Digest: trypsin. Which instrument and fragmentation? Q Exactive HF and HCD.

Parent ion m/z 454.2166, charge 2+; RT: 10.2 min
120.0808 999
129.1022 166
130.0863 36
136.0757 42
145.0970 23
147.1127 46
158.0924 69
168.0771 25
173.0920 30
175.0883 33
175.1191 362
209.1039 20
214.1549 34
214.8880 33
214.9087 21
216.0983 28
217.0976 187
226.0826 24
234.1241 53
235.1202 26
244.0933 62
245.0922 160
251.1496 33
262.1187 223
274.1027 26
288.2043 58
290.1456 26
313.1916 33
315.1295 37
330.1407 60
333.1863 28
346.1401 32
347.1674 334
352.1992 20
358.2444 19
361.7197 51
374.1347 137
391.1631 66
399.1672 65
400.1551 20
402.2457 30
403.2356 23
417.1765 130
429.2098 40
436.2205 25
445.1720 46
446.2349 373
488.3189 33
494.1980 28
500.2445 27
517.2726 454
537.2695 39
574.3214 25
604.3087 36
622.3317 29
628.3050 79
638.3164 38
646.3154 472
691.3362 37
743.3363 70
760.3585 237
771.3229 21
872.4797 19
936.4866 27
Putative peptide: FNEAVGDR (high)
Modifications: none | Chemical formula: C38H58N12O14 | Calculated mass: 906.4195 Da | Precursor mass error: -1.0 ppm | Intensity explained: 73%
What each peak is:
mz,ion
120.08,imm F
646.32,y6
517.27,y5
446.23,y4
175.12,y1
347.17,y3
760.36,y7
262.12,b2
245.09,b2-NH3
374.13,b3-NH3
628.31,y6-H2O
743.34,y7-NH3
158.09,y1-NH3
391.16,b3
244.09,int NE
330.14,y3-NH3
234.12,a2
445.17,b4-NH3
429.21,y4-NH3
315.13,int NEA
216.10,int NE-CO
500.24,y5-NH3
290.15,y2
226.08,int NE-H2O